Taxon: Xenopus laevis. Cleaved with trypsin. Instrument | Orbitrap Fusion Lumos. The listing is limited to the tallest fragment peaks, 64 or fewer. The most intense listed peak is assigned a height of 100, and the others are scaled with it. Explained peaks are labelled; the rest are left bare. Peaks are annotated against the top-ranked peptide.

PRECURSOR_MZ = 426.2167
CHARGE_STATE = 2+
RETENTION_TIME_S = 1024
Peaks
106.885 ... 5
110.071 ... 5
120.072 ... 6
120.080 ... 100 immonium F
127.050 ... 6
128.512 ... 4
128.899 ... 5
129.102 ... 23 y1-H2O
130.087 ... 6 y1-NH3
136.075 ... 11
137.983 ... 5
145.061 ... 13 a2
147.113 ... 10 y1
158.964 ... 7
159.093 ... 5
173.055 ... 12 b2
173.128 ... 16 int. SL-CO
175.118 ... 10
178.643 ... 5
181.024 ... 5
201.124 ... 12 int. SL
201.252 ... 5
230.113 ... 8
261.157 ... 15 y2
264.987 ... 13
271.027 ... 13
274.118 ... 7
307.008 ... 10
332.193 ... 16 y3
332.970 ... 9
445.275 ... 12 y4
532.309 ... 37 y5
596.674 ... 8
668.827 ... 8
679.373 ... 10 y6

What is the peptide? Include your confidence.
DGFSLANK - very strong, 99%

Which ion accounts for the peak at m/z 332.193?
m/z 332.193 = y3; the last 3 residues (ANK), charge 1+.

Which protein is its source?
Unconventional myosin-XVIIIa (myo18a.L, A0A8J1M7K6), residues 454 to 461; the same sequence is also encoded elsewhere (other genes: 1).